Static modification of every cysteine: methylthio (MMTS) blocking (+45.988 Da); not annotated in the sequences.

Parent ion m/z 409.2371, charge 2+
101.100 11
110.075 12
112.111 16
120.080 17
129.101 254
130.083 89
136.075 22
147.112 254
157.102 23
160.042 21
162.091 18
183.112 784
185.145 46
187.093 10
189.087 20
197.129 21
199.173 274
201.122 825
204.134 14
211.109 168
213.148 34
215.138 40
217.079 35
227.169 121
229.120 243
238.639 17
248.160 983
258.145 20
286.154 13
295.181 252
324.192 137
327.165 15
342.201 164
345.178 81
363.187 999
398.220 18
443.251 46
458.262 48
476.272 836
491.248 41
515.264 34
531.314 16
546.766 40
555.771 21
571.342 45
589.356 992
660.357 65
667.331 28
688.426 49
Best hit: EVLIDTK 99%
Mods: none; Error: +0.4 ppm; Backbone bonds with an ion: 6 of 6; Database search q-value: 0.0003; Protein: Transthyretin-like family protein (HPBE_LOCUS26383, A0A183GUL4); Residues: 75-81; Organism: Heligmosomoides polygyrus; Order not shown by the fragments: none
Peak identities: 147.112 [y1], 248.160 [y2], 363.187 [y3], 476.272 [y4], 238.639 [y4²⁺], 589.356 [y5], 295.181 [y5²⁺], 688.426 [y6], 229.120 [b2], 342.201 [b3], 129.101 [y1-H2O], 345.178 [y3-H2O], 458.262 [y4-H2O], 571.342 [y5-H2O], 211.109 [b2-H2O], 324.192 [b3-H2O], 201.122 [a2], 443.251 [int(LIDT)]

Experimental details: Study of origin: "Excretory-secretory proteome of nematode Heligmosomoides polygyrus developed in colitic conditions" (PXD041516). The sample derives from Heligmosomoides polygyrus bakeri. Sample conditions: material: excretory-secretory products; time: L4 stage (6 days post infection). The enzyme used for digestion was trypsin. Which instrument? LTQ Orbitrap Elite.